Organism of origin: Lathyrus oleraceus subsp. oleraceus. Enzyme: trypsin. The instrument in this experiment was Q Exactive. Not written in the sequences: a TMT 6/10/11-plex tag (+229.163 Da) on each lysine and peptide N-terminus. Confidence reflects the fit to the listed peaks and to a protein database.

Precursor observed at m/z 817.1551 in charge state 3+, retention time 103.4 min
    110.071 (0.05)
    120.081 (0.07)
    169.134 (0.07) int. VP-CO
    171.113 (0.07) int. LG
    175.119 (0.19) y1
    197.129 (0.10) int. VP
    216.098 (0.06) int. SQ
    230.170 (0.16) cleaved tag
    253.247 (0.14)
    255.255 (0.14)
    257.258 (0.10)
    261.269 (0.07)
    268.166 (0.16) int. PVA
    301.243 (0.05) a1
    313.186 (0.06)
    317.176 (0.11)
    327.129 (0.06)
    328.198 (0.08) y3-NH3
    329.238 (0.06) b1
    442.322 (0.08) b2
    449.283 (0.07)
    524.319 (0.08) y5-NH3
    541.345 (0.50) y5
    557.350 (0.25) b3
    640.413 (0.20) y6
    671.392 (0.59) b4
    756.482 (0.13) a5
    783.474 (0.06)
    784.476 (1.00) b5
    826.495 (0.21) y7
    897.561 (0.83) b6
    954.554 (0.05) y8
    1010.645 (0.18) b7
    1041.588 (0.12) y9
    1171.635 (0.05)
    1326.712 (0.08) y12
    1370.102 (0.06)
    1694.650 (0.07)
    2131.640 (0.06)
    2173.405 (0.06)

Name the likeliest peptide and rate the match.
VLDNLLILGVESQWVPVAVR (0.99)